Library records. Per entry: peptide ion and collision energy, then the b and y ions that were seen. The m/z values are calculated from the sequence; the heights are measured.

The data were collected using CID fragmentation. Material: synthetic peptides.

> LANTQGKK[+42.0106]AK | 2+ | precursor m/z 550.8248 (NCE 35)
• 185.128: 90 (b2)
• 218.150: 100 (y2)
• 287.190: 40 (y5 2+)
• 299.171: 140 (b3)
• 357.201: 20 (b7 2+)
• 388.255: 559 (y3)
• 400.219: 290 (b4)
• 401.743: 50 (y7 2+)
• 442.253: 140 (b8 2+)
• 458.764: 999 (y8 2+)
• 477.772: 240 (b9 2+)
• 494.283: 919 (y9 2+)
• 516.350: 210 (y4)
• 528.278: 679 (b5)
• 573.372: 729 (y5)
• 585.299: 90 (b6)
• 701.430: 509 (y6)
• 713.394: 120 (b7)
• 802.478: 420 (y7)
• 883.500: 170 (b8)
• 916.521: 290 (y8)
• 954.537: 450 (b9)
• 987.558: 10 (y9)

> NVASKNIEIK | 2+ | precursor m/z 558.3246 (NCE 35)
• 214.119: 210 (b2)
• 250.645: 10 (b5 2+)
• 260.197: 110 (y2)
• 285.156: 120 (b3)
• 308.687: 10 (y5 2+)
• 364.208: 40 (b7 2+)
• 372.188: 60 (b4)
• 389.239: 120 (y3)
• 416.250: 20 (y7 2+)
• 428.730: 60 (b8 2+)
• 451.769: 100 (y8 2+)
• 485.272: 120 (b9 2+)
• 500.283: 40 (b5)
• 501.303: 440 (y9 2+)
• 502.324: 340 (y4)
• 614.326: 40 (b6)
• 616.366: 30 (y5)
• 727.410: 140 (b7)
• 744.461: 140 (y6)
• 831.493: 350 (y7)
• 856.452: 120 (b8)
• 902.531: 999 (y8)
• 969.536: 160 (b9)
• 1001.599: 10 (y9)

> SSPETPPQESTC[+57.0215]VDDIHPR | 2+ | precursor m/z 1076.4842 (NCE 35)
• 409.231: 50 (y3)
• 502.214: 10 (b5)
• 522.315: 130 (y4)
• 637.342: 80 (y5)
• 728.828: 10 (y12 2+)
• 752.369: 40 (y6)
• 777.354: 30 (y13 2+)
• 824.378: 10 (b8)
• 825.881: 999 (y14 2+)
• 851.437: 30 (y7)
• 876.404: 130 (y15 2+)
• 953.421: 30 (b9)
• 989.428: 509 (b18 2+)
• 1011.468: 40 (y8)
• 1032.968: 40 (y18 2+)
• 1040.453: 30 (b10)
• 1112.515: 40 (y9)
• 1199.547: 100 (y10)
• 1328.590: 50 (y11)
• 1400.600: 10 (b13)
• 1456.649: 30 (y12)
• 1515.627: 20 (b14)
• 1553.701: 60 (y13)
• 1630.654: 40 (b15)
• 1650.754: 260 (y14)
• 1743.738: 30 (b16)
• 1880.844: 90 (y16)

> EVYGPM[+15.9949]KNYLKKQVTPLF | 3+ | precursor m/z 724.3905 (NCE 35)
• 229.118: 30 (b2)
• 279.170: 30 (y2)
• 376.223: 250 (y3)
• 449.203: 20 (b4)
• 468.218: 20 (b8 2+)
• 477.271: 90 (y4)
• 480.797: 10 (y8 2+)
• 537.340: 40 (y9 2+)
• 546.256: 20 (b5)
• 549.750: 40 (b9 2+)
• 576.339: 20 (y5)
• 606.292: 80 (b10 2+)
• 618.871: 70 (y10 2+)
• 670.339: 140 (b11 2+)
• 675.893: 180 (y11 2+)
• 693.291: 180 (b6)
• 704.398: 180 (y6)
• 734.387: 20 (b12 2+)
• 739.940: 30 (y12 2+)
• 798.416: 40 (b13 2+)
• 813.458: 20 (y13 2+)
• 821.386: 30 (b7)
• 832.493: 100 (y7)
• 847.950: 200 (b14 2+)
• 861.984: 140 (y14 2+)
• 890.495: 679 (y15 2+)
• 898.474: 999 (b15 2+)
• 935.429: 40 (b8)
• 947.001: 50 (b16 2+)
• 960.588: 80 (y8)
• 972.027: 589 (y16 2+)
• 1003.543: 350 (b17 2+)
• 1021.561: 20 (y17 2+)
• 1073.672: 40 (y9)
• 1098.492: 30 (b9)
• 1211.577: 40 (b10)

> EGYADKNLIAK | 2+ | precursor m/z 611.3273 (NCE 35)
• 187.071: 20 (b2)
• 218.150: 230 (y2)
• 331.234: 70 (y3)
• 332.650: 40 (b6 2+)
• 343.732: 30 (y6 2+)
• 350.135: 70 (b3)
• 389.672: 20 (b7 2+)
• 401.245: 60 (y7 2+)
• 421.172: 30 (b4)
• 436.764: 130 (y8 2+)
• 444.318: 70 (y4)
• 446.214: 50 (b8 2+)
• 502.756: 60 (b9 2+)
• 518.295: 470 (y9 2+)
• 536.199: 440 (b5)
• 538.275: 70 (b10 2+)
• 546.806: 999 (y10 2+)
• 558.361: 220 (y5)
• 664.294: 30 (b6)
• 686.456: 330 (y6)
• 778.337: 40 (b7)
• 801.483: 270 (y7)
• 872.520: 240 (y8)
• 891.421: 100 (b8)
• 1004.505: 160 (b9)
• 1035.583: 10 (y9)
• 1075.542: 160 (b10)
• 1092.605: 10 (y10)

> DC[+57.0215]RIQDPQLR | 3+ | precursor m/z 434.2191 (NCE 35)
• 175.119: 30 (y1)
• 216.587: 10 (b3 2+)
• 257.161: 410 (y4 2+)
• 273.129: 40 (b4 2+)
• 276.065: 70 (b2)
• 288.203: 50 (y2)
• 314.674: 90 (y5 2+)
• 337.158: 240 (b5 2+)
• 378.704: 40 (y6 2+)
• 394.671: 440 (b6 2+)
• 416.262: 130 (y3)
• 507.227: 30 (b8 2+)
• 513.314: 999 (y4)
• 545.250: 140 (b4)
• 563.769: 40 (b9 2+)
• 593.311: 30 (y9 2+)
• 628.341: 300 (y5)
• 673.309: 50 (b5)
• 756.400: 50 (y6)
• 788.336: 120 (b6)

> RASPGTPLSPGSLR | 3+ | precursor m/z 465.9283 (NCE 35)
• 265.158: 569 (y5 2+)
• 285.653: 60 (b6 2+)
• 308.674: 310 (y6 2+)
• 315.178: 30 (b3)
• 334.180: 180 (b7 2+)
• 375.235: 10 (y3)
• 390.722: 190 (b8 2+)
• 412.230: 50 (b4)
• 413.743: 999 (y8 2+)
• 432.257: 90 (y4)
• 434.238: 549 (b9 2+)
• 482.764: 30 (b10 2+)
• 529.309: 809 (y5)
• 570.299: 689 (b6)
• 616.341: 370 (y6)
• 729.425: 160 (y7)
• 780.436: 70 (b8)
• 826.478: 60 (y8)
• 867.468: 90 (b9)

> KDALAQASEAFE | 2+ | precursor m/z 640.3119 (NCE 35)
• 244.129: 50 (b2)
• 295.129: 440 (y2)
• 315.166: 40 (b3)
• 366.166: 100 (y3)
• 428.250: 310 (b4)
• 457.733: 40 (b9 2+)
• 493.251: 210 (b10 2+)
• 495.209: 110 (y4)
• 499.287: 559 (b5)
• 566.785: 789 (b11 2+)
• 582.241: 260 (y5)
• 627.346: 400 (b6)
• 653.278: 200 (y6)
• 698.383: 470 (b7)
• 781.336: 350 (y7)
• 785.415: 200 (b8)
• 852.373: 300 (y8)
• 914.458: 360 (b9)
• 965.457: 50 (y9)
• 985.495: 999 (b10)
• 1036.495: 30 (y10)
• 1132.563: 490 (b11)

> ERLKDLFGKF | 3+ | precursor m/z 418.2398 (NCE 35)
• 166.086: 271 (y1)
• 249.639: 29 (y4 2+)
• 264.169: 14 (b4 2+)
• 286.151: 86 (b2)
• 294.181: 71 (y2)
• 306.181: 71 (y5 2+)
• 321.682: 414 (b5 2+)
• 351.203: 314 (y3)
• 363.695: 71 (y6 2+)
• 378.224: 314 (b6 2+)
• 399.235: 57 (b3)
• 451.758: 71 (b7 2+)
• 480.269: 128 (b8 2+)
• 484.284: 43 (y8 2+)
• 498.271: 728 (y4)
• 527.330: 357 (b4)
• 544.317: 999 (b9 2+)
• 611.355: 228 (y5)
• 642.357: 200 (b5)
• 726.382: 100 (y6)
• 755.441: 29 (b6)
• 902.509: 57 (b7)
• 959.531: 43 (b8)

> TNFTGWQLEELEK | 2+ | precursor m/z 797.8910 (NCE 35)
• 276.155: 60 (y2)
• 363.166: 150 (b3)
• 389.239: 140 (y3)
• 464.214: 160 (b4)
• 518.282: 300 (y4)
• 521.235: 70 (b5)
• 616.812: 20 (y10 2+)
• 647.325: 300 (y5)
• 690.346: 799 (y11 2+)
• 707.315: 160 (b6)
• 747.367: 40 (y12 2+)
• 760.409: 440 (y6)
• 835.373: 70 (b7)
• 888.467: 639 (y7)
• 948.457: 100 (b8)
• 1074.547: 410 (y8)
• 1077.500: 160 (b9)
• 1131.568: 999 (y9)
• 1206.543: 120 (b10)
• 1232.616: 799 (y10)
• 1319.627: 80 (b11)
• 1379.684: 400 (y11)
• 1448.669: 160 (b12)